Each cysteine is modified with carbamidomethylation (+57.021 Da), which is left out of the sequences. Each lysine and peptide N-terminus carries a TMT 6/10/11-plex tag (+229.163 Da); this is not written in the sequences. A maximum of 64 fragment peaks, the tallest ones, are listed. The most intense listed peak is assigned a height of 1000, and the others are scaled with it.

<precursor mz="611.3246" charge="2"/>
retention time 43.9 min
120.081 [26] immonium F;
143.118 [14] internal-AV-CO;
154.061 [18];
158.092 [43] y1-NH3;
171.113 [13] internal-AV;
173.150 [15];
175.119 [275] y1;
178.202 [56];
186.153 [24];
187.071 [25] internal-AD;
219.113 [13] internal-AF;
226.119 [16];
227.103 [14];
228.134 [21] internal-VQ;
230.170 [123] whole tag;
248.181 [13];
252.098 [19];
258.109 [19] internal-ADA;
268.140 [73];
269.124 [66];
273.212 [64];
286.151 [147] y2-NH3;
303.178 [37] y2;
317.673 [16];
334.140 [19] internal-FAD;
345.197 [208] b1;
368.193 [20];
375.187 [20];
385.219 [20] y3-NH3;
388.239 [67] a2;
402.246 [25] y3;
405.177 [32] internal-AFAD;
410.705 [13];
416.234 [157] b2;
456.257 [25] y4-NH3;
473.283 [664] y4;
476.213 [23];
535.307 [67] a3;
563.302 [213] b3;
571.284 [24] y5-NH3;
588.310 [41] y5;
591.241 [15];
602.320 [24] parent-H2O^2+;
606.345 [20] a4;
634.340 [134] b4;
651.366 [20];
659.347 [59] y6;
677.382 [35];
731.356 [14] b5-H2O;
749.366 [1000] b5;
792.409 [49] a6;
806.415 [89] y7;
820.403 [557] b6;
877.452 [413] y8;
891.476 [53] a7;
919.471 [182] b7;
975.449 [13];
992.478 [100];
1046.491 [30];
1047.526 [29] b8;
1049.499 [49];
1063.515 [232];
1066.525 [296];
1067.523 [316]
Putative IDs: {"DAFADAVQR": 0.99}
Modifications: only the fixed ones
Precursor mass error: -0.5 ppm
Matched intensity: 76%
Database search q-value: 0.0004
Protein: Far upstream element-binding protein 2 (Khsrp, Q3U0V1)
Organism: Mus musculus
Observed mass: 1220.635 Da
Order not fixed by the main ion series: none

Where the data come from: The biological source of the sample is Mus musculus. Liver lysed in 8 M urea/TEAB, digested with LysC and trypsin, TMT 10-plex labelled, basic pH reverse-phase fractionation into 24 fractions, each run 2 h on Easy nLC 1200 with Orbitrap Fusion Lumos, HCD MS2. The proteins were cleaved with trypsin. Instrument used: Orbitrap Fusion Lumos. Fragmentation used: HCD.